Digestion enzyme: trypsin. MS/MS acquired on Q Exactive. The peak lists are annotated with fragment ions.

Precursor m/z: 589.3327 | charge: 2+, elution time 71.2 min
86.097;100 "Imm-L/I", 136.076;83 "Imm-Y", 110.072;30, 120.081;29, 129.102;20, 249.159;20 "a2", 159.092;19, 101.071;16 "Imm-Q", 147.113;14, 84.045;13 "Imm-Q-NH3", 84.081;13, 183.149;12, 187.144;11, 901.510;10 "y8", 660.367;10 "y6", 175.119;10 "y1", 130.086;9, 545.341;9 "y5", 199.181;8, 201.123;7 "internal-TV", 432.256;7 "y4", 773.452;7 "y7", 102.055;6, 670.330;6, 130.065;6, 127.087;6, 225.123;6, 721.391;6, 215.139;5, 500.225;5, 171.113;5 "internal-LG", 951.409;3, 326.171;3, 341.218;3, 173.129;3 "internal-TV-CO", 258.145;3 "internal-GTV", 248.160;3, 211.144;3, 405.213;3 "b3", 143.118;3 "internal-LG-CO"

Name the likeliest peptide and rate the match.
YLQIDLGTVR
ID confidence: very high, 99%